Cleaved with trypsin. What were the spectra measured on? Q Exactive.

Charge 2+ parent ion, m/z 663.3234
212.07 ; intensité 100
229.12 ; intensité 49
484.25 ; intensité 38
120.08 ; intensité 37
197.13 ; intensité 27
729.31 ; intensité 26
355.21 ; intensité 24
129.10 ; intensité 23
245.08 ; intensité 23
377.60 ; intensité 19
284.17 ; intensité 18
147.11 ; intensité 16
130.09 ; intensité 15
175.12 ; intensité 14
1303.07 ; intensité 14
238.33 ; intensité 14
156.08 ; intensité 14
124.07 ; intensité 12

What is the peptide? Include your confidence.
[Gln->pyro-Glu]-QILDEM[Oxidation]LEAHK [very high]

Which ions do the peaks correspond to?
m/z 129.10: y1-H2O
m/z 130.09: y1-NH3
m/z 147.11: y1
m/z 197.13: a2
m/z 284.17: y2
m/z 355.21: y3
m/z 484.25: y4
m/z 729.31: b6

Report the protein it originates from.
Probable 6-phospho-beta-glucosidase (licH, P46320), residues 420 to 430.

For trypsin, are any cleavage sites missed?
No.

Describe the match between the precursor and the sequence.
Against the calculated m/z of 663.3239, the error is -0.8 ppm.